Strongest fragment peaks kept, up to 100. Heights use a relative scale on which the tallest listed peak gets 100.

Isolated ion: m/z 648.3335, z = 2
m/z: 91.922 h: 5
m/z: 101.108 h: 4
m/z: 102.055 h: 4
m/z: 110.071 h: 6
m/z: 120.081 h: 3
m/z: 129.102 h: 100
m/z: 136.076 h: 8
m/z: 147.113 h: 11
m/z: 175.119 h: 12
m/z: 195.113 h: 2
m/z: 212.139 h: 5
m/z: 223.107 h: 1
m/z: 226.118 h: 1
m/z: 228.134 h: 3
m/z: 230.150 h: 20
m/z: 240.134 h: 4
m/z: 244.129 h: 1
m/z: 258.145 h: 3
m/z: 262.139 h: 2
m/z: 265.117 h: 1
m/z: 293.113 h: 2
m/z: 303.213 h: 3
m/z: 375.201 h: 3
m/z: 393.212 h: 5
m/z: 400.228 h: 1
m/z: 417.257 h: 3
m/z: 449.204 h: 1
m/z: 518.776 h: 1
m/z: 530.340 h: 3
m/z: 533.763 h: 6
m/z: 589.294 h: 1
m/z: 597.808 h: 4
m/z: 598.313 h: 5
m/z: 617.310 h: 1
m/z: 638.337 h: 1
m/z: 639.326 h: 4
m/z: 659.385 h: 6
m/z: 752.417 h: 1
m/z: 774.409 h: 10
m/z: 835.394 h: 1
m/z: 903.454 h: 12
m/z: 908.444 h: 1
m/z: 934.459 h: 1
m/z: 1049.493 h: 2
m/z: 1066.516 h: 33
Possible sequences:
#1 TKYEDEINKR - 0.99
Mods: none | Elemental formula: C55H90N16O20 | Calculated mass: 1294.6517 Da | Error: +0.6 ppm | Intensity explained: 52% | Order not fixed by the main ion series: none
Peak assignments:
175.119: y1
303.213: y2
417.257: y3
530.340: y4
659.385: y5
774.409: y6
903.454: y7
1066.516: y8
533.763: y8 2+
597.808: y9 2+
230.150: b2
393.212: b3
400.228: y3-NH3
1049.493: y8-NH3
589.294: y9-NH3 2+
212.139: b2-H2O
375.201: b3-H2O
639.326: prec-H2O 2+
228.134: internal-IN
265.117: internal-YE-CO
293.113: internal-YE
101.108: Imm-K
102.055: Imm-E
136.076: Imm-Y
598.313: y9 2+ isotope

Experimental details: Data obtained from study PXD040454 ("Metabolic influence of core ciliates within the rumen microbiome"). This sample is of Capra hircus origin. Genome-centric metaproteomics of rumen fluid from lactating cattle and goats fed a control diet or a diet supplemented with corn oil and wheat starch, to describe the metabolic niches of rumen protozoa (ciliates) relative to bacteria and their link to methane emission. This dataset holds goat rumen fluid metaproteomes. The sample: material: rumen fluid. The proteins had been digested by trypsin. The mass spectrometer was Q Exactive HF.